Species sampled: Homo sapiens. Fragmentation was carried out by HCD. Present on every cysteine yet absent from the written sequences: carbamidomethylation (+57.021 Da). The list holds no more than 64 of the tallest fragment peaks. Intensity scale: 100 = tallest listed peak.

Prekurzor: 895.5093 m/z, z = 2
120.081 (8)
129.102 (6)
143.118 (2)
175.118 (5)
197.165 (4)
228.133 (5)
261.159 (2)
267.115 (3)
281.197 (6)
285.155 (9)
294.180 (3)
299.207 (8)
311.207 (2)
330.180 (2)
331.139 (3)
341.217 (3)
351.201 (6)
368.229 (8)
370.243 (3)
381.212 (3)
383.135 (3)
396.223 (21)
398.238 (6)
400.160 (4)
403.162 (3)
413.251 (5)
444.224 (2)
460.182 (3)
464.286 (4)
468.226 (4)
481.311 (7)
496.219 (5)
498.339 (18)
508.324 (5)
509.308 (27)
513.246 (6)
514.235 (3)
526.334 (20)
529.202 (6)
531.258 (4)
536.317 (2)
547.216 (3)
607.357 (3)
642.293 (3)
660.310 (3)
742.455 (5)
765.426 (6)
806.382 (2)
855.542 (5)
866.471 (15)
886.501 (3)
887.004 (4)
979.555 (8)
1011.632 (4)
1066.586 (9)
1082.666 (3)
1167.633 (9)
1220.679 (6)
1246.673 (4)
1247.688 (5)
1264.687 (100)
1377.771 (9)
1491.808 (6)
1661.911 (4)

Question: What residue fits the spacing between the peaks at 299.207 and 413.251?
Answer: The spacing of 114.044 matches asparagine (N), whose residue mass is 114.043.

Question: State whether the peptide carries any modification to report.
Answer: Nope.

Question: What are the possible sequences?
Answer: KGLNLPTSITSAAFTLR
Conf.: 0.99

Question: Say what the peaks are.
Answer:
| m/z | ion |
|---|---|
| 175.118 | y1 |
| 536.317 | y4 |
| 607.357 | y5 |
| 765.426 | y7 |
| 866.471 | y8 |
| 979.555 | y9 |
| 1066.586 | y10 |
| 1167.633 | y11 |
| 1264.687 | y12 |
| 1377.771 | y13 |
| 1491.808 | y14 |
| 1661.911 | y16 |
| 299.207 | b3 |
| 413.251 | b4 |
| 526.334 | b5 |
| 1246.673 | y12-H2O |
| 281.197 | b3-H2O |
| 396.223 | b4-NH3 |
| 508.324 | b5-H2O |
| 509.308 | b5-NH3 |
| 498.339 | a5 |
| 886.501 | p-H2O²⁺ |
| 887.004 | p-NH3²⁺ |
| 228.133 | int. LN |
| 285.155 | int. GLN |
| 341.217 | int. LNL |
| 398.238 | int. GLNL |
| 120.081 | imm F |

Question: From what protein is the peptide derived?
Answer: AT-rich interactive domain-containing protein 3A (ARID3A, Q99856), residues 299 to 315 (other genes whose proteins hold it: 1).

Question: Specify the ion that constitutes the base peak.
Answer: That peak, m/z 1264.687, is y12: the last 12 residues (PTSITSAAFTLR), charge 1+.